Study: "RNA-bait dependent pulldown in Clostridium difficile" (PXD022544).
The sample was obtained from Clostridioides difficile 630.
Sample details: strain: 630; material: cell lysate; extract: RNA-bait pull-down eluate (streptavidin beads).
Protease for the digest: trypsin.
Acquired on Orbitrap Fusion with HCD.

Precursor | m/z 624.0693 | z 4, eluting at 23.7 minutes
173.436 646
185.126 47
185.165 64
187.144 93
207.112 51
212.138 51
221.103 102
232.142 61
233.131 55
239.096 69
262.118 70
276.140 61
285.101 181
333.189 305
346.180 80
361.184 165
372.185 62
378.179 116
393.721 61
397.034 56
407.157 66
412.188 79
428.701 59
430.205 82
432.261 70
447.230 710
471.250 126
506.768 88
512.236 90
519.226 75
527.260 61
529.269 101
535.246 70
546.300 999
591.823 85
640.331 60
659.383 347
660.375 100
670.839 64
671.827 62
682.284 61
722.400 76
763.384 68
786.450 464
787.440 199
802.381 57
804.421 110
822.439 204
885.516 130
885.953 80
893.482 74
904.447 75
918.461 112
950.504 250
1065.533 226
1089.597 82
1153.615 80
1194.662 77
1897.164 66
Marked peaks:
232.142 → y2
333.189 → y3
447.230 → y4
546.300 → y5
659.383 → y6
822.439 → y7
893.482 → y8
950.504 → y9
1065.533 → y10
670.839 → y12++
285.101 → b2
512.236 → b4
640.331 → b5
378.179 → b6++
428.701 → b7++
1153.615 → b10
430.205 → y4-NH3
529.269 → y5-NH3
804.421 → y7-H2O
918.461 → y17-H2O++
221.103 → b2-CH4SO
763.384 → b13-H2O++
407.157 → DGAY internal
Match: HM[+15.9949]INKDTLAIM[+15.9949]KDGAYIVNTGR
Posterior probability: 0.99
Mods: oxidation on M2 and oxidation on M11; Monoisotopic mass: 2492.2516 Da; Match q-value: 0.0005; Precursor neutral mass: 2492.248 Da